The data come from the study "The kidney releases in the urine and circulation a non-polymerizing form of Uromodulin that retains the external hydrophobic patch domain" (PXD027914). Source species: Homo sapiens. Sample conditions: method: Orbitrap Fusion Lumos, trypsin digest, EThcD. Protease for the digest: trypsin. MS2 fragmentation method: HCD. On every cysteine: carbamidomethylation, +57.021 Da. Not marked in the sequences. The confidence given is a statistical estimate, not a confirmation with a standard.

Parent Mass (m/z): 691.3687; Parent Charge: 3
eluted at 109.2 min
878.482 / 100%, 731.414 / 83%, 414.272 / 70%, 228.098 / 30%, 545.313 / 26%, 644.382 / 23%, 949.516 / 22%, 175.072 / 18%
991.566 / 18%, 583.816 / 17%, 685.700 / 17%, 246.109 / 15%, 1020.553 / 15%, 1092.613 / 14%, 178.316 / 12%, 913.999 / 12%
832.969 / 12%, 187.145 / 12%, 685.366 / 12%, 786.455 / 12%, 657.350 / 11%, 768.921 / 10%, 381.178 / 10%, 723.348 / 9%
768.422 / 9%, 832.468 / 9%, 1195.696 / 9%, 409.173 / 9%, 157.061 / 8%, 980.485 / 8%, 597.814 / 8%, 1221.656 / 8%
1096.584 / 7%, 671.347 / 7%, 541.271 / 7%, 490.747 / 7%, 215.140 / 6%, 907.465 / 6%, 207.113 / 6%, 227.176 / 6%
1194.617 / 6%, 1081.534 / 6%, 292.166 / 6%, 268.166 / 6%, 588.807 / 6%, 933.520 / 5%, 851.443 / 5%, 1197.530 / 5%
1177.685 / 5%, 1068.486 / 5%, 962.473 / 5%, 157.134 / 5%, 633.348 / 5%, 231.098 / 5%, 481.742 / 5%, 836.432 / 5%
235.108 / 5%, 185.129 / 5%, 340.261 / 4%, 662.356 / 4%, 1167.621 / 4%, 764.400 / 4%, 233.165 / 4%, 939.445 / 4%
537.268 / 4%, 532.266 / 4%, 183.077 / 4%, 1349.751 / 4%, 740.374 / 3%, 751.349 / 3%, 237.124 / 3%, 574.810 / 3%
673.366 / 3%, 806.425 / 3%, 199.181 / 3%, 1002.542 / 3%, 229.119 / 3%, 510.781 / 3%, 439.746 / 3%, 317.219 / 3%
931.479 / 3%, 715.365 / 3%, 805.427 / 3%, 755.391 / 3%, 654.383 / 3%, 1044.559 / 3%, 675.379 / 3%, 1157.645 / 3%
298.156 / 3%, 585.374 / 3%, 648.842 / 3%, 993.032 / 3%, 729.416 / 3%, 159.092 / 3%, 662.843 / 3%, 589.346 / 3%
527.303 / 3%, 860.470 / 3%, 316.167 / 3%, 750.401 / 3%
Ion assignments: 317.22 -> y3; 414.27 -> y4; 545.31 -> y5; 644.38 -> y6; 731.41 -> y7; 878.48 -> y8; 439.75 -> y8(2+); 991.57 -> y9; 1092.61 -> y10; 1221.66 -> y11; 1349.75 -> y12; 675.38 -> y12(2+); 768.42 -> y13(2+); 832.47 -> y14(2+); 914.00 -> y15(2+); 949.52 -> y16(2+); 633.35 -> y16(3+); 993.03 -> y17(2+); 662.36 -> y17(3+); 175.07 -> b2; 246.11 -> b3; 409.17 -> b4; 537.27 -> b5; 723.35 -> b6; 851.44 -> b7; 980.49 -> b8; 490.75 -> b8(2+); 1081.53 -> b9; 541.27 -> b9(2+); 1194.62 -> b10; 597.81 -> b10(2+); 671.35 -> b11(2+); 764.40 -> b13(2+); 860.47 -> y8-H2O; 157.06 -> b2-H2O; 228.10 -> b3-H2O; 962.47 -> b8-H2O; 481.74 -> b8-H2O(2+); 532.27 -> b9-H2O(2+); 588.81 -> b10-H2O(2+); 755.39 -> b13-H2O(2+); 381.18 -> a4; 685.37 -> parent-H2O(3+); 685.70 -> parent-NH3(3+); 187.15 -> int TL-CO; 207.11 -> int AY-CO; 215.14 -> int TL; 231.10 -> int ET; 235.11 -> int AY; 268.17 -> int PGL; 292.17 -> int YK; 159.09 -> imm. W; 768.92 -> y13(2+) 13C; 832.97 -> y14(2+) 13C
Proposed peptides: {"SSAYKWKETLFSVMPGLK": "very strong, 99%"}
Modifications: none
Chemical formula: C97H150N22O26S
Bonds covered: 15 of 17
Protein: Inter-alpha-trypsin inhibitor heavy chain H4 (ITIH4, Q14624)
Position in protein: 809-826
Species: Homo sapiens
Precursor neutral mass: 2071.084 Da